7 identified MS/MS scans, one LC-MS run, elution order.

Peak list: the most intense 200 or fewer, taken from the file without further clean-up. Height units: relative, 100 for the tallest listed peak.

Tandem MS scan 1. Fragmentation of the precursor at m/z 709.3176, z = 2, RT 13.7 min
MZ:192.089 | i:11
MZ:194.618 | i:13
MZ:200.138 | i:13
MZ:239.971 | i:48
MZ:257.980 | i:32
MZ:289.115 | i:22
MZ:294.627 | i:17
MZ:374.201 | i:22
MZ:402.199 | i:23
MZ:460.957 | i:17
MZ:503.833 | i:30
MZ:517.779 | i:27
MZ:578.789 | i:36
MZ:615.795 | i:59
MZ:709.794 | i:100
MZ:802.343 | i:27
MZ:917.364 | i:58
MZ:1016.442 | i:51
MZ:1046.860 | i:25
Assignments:
802.343 y8
917.364 y9
1016.442 y10
289.115 b3
402.199 b4
374.201 a4
First choice: SSNIVDGSDHGSSR
Conf.: 0.90
Calculated mass: 1416.6229 Da; Residues whose order the peaks leave open: S1-N3, G7-R14

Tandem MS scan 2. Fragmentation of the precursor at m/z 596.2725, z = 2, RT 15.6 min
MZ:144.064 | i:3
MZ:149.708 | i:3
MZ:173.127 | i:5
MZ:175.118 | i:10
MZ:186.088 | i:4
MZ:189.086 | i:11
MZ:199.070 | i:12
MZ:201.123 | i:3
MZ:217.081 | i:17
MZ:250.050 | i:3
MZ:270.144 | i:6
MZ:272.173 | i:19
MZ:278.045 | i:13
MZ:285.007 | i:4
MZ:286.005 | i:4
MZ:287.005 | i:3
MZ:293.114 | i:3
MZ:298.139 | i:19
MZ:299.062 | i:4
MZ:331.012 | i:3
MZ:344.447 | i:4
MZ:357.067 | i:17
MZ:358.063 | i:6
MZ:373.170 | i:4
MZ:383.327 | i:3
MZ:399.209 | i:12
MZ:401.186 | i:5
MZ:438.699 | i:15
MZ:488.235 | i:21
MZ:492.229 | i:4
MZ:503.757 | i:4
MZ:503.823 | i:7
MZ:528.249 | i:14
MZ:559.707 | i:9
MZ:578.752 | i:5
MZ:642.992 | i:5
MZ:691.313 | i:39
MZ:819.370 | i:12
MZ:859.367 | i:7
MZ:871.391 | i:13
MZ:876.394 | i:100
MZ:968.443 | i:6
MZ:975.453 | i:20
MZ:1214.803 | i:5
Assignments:
175.118 y1
399.209 y3
528.249 y4
691.313 y5
819.370 y6
876.394 y7
438.699 y7++
975.453 y8
488.235 y8++
217.081 b2
373.170 b4
401.186 y6-H2O++
859.367 y7-NH3
199.070 b2-H2O
298.139 b3-H2O
189.086 a2
173.127 int(TV-CO)
186.088 int(GQ)
201.123 int(TV)
293.114 int(YE)
First choice: DTVGQYESHR
Conf.: 0.99
Calculated mass: 1190.5316 Da; Residues whose order the peaks leave open: D1-T2, S8-H9

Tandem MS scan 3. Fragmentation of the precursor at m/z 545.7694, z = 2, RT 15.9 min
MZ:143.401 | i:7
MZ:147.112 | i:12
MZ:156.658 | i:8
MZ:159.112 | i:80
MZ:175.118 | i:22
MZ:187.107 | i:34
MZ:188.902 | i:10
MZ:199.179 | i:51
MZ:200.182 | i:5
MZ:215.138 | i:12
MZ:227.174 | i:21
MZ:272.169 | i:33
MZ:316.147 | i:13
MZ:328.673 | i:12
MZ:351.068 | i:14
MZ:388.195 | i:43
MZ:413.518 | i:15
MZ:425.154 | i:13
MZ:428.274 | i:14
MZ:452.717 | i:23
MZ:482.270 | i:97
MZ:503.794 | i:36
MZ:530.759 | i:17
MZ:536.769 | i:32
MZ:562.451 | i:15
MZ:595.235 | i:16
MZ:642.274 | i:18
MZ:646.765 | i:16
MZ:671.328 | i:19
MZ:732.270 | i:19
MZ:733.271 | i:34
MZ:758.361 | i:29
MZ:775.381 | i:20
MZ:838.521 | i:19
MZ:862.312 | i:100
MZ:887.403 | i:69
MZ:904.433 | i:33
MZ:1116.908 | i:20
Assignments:
175.118 y1
272.169 y2
428.274 y3
775.381 y6
388.195 y6++
904.433 y7
452.717 y7++
187.107 b2
316.147 b3
671.328 y5-NH3
758.361 y6-NH3
887.403 y7-NH3
159.112 a2
536.769 parent-H2O++
First choice: SVESMERPR
Conf.: 0.99
Calculated mass: 1089.5237 Da; Residues whose order the peaks leave open: S1-V2, S4-E6

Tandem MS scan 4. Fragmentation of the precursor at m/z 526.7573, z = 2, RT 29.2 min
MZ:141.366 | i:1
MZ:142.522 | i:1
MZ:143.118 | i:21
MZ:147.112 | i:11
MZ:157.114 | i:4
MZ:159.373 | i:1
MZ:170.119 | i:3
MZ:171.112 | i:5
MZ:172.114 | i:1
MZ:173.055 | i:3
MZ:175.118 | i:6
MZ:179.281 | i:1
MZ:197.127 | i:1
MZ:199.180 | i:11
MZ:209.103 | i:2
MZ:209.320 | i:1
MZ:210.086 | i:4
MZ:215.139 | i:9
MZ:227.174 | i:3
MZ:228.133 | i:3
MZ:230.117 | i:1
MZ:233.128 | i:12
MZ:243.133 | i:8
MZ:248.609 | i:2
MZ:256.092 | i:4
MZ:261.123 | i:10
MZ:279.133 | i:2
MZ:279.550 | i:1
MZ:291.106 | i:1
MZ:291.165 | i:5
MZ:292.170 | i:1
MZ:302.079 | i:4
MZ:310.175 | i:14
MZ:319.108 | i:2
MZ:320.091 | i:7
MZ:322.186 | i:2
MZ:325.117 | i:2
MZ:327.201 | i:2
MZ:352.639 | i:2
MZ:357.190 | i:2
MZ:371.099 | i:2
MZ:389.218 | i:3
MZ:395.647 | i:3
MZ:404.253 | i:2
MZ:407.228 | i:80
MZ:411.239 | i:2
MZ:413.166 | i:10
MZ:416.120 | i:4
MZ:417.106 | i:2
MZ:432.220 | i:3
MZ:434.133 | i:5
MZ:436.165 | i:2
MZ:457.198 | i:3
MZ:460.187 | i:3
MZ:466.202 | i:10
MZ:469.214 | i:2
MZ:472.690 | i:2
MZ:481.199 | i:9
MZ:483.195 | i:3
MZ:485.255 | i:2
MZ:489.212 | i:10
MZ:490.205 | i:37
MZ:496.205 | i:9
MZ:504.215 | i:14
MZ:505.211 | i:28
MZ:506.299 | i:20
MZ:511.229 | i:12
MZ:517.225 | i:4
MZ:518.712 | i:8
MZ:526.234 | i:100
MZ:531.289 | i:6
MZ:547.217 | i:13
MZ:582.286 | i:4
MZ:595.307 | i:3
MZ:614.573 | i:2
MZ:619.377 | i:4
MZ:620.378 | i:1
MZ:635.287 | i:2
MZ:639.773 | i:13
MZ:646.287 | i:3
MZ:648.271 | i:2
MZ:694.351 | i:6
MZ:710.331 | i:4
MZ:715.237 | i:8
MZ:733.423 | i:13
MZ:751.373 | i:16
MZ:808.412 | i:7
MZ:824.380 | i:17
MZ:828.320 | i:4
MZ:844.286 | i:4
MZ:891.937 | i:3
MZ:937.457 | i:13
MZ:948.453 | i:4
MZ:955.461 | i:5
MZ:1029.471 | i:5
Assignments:
147.112 y1
310.175 y2
407.228 y3
506.299 y4
619.377 y5
733.423 y6
173.055 b2
320.091 b3
434.133 b4
547.217 b5
646.287 b6
389.218 y3-H2O
432.220 y7-NH3++
256.092 b3-CH4SO
302.079 b3-H2O
416.120 b4-H2O
417.106 b4-NH3
582.286 b6-CH4SO
319.108 int(GM[Oxidation]N)
327.201 int(NLV)
620.378 y5 M+1
First choice: DGM[Oxidation]NLVPYK
Conf.: 0.99
Calculated mass: 1051.5008 Da; Residues whose order the peaks leave open: D1-G2

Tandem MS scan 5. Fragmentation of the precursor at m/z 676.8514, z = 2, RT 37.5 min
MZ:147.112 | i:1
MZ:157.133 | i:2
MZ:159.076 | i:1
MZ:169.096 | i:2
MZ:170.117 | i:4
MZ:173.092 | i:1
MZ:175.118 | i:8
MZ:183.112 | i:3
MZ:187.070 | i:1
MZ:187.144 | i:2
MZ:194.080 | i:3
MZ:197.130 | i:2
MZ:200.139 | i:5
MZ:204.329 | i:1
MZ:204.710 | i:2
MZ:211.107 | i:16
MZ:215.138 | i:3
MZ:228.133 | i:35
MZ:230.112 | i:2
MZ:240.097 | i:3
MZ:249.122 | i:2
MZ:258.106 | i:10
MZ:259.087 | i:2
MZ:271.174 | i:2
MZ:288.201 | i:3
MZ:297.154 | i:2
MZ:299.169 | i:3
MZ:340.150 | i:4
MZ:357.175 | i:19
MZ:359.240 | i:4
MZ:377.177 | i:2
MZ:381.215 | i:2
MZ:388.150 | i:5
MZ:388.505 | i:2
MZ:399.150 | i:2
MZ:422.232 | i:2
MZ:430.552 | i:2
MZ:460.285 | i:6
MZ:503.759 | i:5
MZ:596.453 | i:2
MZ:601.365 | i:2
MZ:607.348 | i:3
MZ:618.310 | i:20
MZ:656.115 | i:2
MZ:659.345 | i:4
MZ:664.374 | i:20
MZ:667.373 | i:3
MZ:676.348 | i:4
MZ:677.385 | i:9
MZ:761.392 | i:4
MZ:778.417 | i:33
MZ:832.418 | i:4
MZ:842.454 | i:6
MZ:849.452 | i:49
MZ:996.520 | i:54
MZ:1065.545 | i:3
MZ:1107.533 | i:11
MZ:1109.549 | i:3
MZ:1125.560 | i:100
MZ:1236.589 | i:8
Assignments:
175.118 y1
288.201 y2
359.240 y3
460.285 y4
607.348 y5
664.374 y6
778.417 y7
849.452 y8
996.520 y9
1125.560 y10
228.133 b2
357.175 b3
271.174 y2-NH3
761.392 y7-NH3
1236.589 y11-NH3
618.310 y11-H2O++
211.107 b2-NH3
340.150 b3-NH3
200.139 a2
173.092 int(TA)
230.112 int(QE-CO)
240.097 int(QE-H2O)
249.122 int(FT)
258.106 int(QE)
377.177 int(GFTA)
First choice: VQEFANGFTAIR
Conf.: 0.99
Calculated mass: 1351.6884 Da; Residues whose order the peaks leave open: V1-Q2

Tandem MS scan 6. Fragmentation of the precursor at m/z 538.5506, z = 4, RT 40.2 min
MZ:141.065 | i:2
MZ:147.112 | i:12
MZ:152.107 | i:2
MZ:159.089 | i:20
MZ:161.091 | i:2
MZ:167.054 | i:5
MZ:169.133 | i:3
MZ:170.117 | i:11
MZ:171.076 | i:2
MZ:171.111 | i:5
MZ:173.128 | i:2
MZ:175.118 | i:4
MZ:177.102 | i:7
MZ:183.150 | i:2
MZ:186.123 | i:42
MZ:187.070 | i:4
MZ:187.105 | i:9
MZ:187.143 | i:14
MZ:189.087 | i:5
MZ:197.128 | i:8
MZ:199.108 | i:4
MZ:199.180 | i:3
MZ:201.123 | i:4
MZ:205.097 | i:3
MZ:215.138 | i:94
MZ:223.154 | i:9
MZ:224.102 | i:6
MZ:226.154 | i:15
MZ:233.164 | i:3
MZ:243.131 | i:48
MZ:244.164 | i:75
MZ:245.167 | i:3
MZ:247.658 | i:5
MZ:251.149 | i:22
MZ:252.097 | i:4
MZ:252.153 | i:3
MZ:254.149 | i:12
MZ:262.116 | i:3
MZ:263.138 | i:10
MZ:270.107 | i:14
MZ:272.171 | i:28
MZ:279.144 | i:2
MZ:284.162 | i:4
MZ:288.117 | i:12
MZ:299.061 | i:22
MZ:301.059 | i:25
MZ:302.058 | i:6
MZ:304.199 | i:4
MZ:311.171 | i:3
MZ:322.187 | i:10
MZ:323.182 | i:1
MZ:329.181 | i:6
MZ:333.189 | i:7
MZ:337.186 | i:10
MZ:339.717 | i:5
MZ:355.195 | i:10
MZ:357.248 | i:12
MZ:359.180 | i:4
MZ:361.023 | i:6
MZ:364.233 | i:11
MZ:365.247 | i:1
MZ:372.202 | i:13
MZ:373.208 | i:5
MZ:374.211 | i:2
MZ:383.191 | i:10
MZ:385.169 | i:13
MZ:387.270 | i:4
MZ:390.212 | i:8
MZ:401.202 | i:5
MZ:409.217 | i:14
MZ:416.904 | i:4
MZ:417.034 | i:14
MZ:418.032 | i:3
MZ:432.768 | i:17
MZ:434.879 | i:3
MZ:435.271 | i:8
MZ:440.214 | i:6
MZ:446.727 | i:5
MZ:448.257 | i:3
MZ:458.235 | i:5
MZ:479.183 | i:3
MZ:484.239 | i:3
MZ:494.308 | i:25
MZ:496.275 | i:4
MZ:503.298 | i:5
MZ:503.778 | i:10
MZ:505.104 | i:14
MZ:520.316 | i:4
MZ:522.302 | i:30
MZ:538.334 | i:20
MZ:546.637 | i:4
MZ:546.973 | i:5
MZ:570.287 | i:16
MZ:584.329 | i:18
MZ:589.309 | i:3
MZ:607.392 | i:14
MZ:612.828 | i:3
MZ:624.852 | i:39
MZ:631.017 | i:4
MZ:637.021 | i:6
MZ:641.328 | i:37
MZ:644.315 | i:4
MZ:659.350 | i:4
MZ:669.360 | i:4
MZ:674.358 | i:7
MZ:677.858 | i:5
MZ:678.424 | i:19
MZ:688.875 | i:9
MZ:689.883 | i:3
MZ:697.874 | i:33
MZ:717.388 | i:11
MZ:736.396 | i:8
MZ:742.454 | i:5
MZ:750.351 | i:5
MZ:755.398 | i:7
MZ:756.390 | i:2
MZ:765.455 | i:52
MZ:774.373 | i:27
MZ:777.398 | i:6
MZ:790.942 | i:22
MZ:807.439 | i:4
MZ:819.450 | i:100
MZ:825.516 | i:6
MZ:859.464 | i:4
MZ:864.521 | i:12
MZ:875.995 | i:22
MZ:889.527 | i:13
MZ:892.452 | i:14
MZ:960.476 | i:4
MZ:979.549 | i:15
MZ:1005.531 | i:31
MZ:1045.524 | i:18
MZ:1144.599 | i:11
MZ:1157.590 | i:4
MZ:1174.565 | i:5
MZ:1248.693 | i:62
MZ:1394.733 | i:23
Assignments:
147.112 y1
244.164 y2
357.248 y3
494.308 y4
247.658 y4++
607.392 y5
304.199 y5++
678.424 y6
339.717 y6++
765.455 y7
864.521 y8
432.768 y8++
979.549 y9
1248.693 y12
624.852 y12++
416.904 y12+++
790.942 y15++
819.450 y16++
546.637 y16+++
875.995 y17++
584.329 y17+++
637.021 y19+++
243.131 b2
401.202 b4
226.154 y2-H2O
383.191 b4-H2O
496.275 b5-H2O
215.138 a2
373.208 a4
171.111 int(IG)
177.102 int(GF-CO)
186.123 int(GK)
187.070 int(EG)
187.105 int(VS)
199.108 int(PT)
205.097 int(GF)
223.154 int(IH-CO)
251.149 int(IH)
262.116 int(GFG)
270.107 int(EGT-H2O)
288.117 int(EGT)
322.187 int(AIH)
329.181 int(GTIG)
333.189 int(FGK)
364.233 int(IHI)
385.169 int(PTAD)
390.212 int(GFGK)
409.217 int(SAIH)
435.271 int(AIHI)
484.239 int(PTADV)
245.167 y2 M+1
252.153 int(IH) M+1
374.211 a4 M+1
546.973 y16+++ M+1
First choice: LEGTIGFGKPTADVSAIHIPK
Conf.: 0.99
Calculated mass: 2150.1736 Da; Residues whose order the peaks leave open: L1-E2, G3-T4, F7-K9, P10-A12

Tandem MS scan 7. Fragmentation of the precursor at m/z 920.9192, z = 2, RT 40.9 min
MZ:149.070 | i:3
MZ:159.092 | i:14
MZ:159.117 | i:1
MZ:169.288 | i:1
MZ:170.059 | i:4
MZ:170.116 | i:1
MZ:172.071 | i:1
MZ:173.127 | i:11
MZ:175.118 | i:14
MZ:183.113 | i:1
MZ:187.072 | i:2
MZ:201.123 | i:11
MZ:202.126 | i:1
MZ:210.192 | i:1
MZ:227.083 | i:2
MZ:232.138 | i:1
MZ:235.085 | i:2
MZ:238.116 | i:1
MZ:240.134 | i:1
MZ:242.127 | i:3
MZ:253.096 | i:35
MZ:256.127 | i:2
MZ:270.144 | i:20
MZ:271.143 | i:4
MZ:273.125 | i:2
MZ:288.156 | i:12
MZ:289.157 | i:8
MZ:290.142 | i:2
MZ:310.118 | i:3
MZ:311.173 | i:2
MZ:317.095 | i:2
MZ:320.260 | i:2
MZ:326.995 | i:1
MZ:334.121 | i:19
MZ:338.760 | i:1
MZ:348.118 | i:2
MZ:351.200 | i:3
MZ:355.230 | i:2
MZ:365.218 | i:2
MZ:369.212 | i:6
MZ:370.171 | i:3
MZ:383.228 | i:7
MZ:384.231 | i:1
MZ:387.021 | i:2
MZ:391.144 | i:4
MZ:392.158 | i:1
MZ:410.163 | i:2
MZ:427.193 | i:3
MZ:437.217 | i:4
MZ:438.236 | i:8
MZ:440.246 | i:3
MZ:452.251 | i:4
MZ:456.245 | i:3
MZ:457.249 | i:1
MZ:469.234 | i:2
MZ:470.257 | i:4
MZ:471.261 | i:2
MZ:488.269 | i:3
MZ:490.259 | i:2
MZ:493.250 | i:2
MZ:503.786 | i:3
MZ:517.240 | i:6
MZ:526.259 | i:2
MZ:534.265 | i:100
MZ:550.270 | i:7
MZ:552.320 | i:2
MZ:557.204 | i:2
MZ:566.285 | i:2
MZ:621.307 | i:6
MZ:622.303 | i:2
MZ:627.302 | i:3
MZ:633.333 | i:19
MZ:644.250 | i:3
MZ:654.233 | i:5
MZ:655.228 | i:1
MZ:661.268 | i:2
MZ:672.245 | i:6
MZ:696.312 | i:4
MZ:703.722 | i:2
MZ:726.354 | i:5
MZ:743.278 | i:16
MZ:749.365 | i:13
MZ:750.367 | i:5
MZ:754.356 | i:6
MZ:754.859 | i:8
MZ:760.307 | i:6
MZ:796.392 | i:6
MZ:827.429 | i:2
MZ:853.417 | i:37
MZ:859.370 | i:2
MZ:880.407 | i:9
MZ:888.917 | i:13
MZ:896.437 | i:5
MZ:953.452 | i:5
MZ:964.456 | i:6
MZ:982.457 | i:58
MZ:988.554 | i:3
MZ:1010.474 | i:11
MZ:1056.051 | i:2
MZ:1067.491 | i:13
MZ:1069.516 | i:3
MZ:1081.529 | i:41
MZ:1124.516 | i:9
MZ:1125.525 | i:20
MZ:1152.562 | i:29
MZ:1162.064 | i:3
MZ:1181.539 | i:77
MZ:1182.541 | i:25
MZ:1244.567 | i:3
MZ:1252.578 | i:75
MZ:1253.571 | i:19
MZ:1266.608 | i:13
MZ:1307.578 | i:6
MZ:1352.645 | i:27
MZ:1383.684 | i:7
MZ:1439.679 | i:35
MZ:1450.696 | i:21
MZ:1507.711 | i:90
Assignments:
175.118 y1
290.142 y2
437.217 y3
534.265 y4
633.333 y5
796.392 y6
853.417 y7
982.457 y8
1081.529 y9
1152.562 y10
1266.608 y11
1450.696 y13
1507.711 y14
754.356 y14++
334.121 b2
391.144 b3
760.307 b7
859.370 b8
1307.578 b12
517.240 y4-NH3
964.456 y8-H2O
672.245 b6-NH3
696.312 b7-CH4SO
743.278 b7-NH3
888.917 parent-CH4SO++
187.072 int(EG)
370.171 int(PSNA)
159.092 immonium W
754.859 y14++ M+1
First choice: WM[Oxidation]GPSNAVEGYVPFDR
Conf.: 0.99
Calculated mass: 1839.8250 Da; Residues whose order the peaks leave open: W1-M2, P4-S5
Probable co-eluting peptide: SISISVAGGGGGFGAAGGFGGR [z=2] - b2 201.123, y2 232.138, b3 288.156, b5 488.269, y5 493.250, y6 550.270, y7 621.307, y9 749.365, y10 896.437, y11 953.452, y12 1010.474, y13 1067.491, y14 1124.516, y15 1181.539, y16 1252.578

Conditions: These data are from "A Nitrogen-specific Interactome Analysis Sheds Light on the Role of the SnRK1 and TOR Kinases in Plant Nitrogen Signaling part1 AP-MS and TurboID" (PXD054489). Sample source (organism): Arabidopsis thaliana. The study maps nitrogen-dependent interactomes of the SnRK1 and TOR kinase complexes in Arabidopsis PSB-D cell suspension cultures. Bait fusions were analysed by GSrhino affinity purification or TurboID proximity labeling, in triplicate, under 48 h nitrogen starvation or after 1 mM KNO3 repletion (15 min or 1 h), with wild-type or GFP-TurboID negative controls. AP-MS: IgG magnetic bead purification of GSrhino baits, on-bead Trypsin/Lys-C digest. PL-MS: TurboID biotinylation, streptavidin enrichment under denaturing conditions, on-bead digest plus acid elution. Nano-LC on 50 cm µPAC C18 column, Q Exactive DDA top5, positive mode. Sample conditions: strain: PSB-D cell culture; material: cell suspension culture cells. Enzyme used for proteolysis: trypsin. Spectra were acquired on Q Exactive.